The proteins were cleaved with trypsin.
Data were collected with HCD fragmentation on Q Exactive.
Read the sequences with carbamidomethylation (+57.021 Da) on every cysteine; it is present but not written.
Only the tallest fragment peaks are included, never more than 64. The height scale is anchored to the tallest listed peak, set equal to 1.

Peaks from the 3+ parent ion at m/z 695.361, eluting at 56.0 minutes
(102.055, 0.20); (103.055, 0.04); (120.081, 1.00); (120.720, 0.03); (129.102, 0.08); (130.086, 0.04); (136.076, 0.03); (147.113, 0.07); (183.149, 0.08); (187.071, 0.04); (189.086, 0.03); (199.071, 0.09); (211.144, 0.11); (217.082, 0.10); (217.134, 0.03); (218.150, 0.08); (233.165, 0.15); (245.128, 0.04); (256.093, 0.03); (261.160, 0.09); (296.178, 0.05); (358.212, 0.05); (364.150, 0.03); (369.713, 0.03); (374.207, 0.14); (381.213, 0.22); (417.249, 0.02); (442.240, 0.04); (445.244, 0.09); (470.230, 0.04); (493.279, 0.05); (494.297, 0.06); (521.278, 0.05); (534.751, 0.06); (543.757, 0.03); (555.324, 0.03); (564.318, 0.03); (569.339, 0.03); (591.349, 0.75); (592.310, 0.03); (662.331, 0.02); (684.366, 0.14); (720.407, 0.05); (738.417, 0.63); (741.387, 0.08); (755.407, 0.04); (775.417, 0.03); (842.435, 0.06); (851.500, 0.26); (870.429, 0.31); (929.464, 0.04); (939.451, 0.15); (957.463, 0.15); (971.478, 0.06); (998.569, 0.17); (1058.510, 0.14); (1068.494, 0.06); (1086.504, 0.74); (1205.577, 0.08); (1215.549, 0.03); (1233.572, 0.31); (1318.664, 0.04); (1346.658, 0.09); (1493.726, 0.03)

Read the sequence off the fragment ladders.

The precursor has m/z 695.361 and charge 3+, which gives a neutral mass of 2083.061 Da.

The y ladder begins at 19.018 (water plus a proton) and is read from the C-terminus:
y1 147.113: +128.095 = K
y2 218.150: +71.037 = A
y3 381.213: +163.063 = Y
y4 494.297: +113.084 = L/I
y5 591.349: +97.052 = P
y6 738.417: +147.068 = F
y7 851.500: +113.083 = L/I
y8 998.569: +147.069 = F
Step from the final y ion to the whole peptide (MH+): 1085.50 = an open gap

b ions in order from the N-terminus, measured from a proton (1.007):
b(n) 442.240: +441.233 = an open gap
b(n) 555.324: +113.084 = L/I
b(n) 684.366: +129.042 = E
b(n) 741.387: +57.021 = G
b(n) 870.429: +129.042 = E
b(n) 957.463: +87.034 = S
b(n) 1086.504: +129.041 = E
b(n) 1233.572: +147.068 = F
b(n) 1346.658: +113.086 = L/I
b(n) 1493.726: +147.068 = F

Reading, N- to C-terminus: <441.233>LEGESEFLFPLYAK (unresolved stretches are given as masses). L stands for leucine or isoleucine, which have the same mass.

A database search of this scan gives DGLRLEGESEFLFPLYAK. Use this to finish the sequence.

Gap 441.233 -> DGLR (441.234)
Its calculated mass is 2083.063 Da, and the precursor gives 2083.061.

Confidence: 99%
Interpreted peaks: immonium E 102.055, immonium F 120.081, y1-H2O 129.102, y1-NH3 130.086, immonium Y 136.076, y1 147.113, internal PL-CO 183.149, internal EG 187.071, internal ES-CO 189.086, internal ES-H2O 199.071, internal PL 211.144, internal ES 217.082, internal FP-CO 217.134, y2 218.150, internal FL-CO 233.165, internal FP 245.128, internal FL 261.160, y5^2 296.178, internal LFP 358.212, internal SEF 364.150, y6^2 369.713, internal PLY 374.207, y3 381.213, b4 442.240, internal PLYA 445.244, b9-H2O^2 470.230, y4 494.297, internal FPLY 521.278, b10-H2O^2 534.751, b10^2 543.757, b5 555.324, y5 591.349, b6 684.366, y6 738.417, b7 741.387, a8 842.435, y7 851.500, b8 870.429, a9 929.464, b9-H2O 939.451, b9 957.463, y8 998.569, a10 1058.510, b10-H2O 1068.494, b10 1086.504, a11 1205.577, b11 1233.572, a12 1318.664, b12 1346.658, b13 1493.726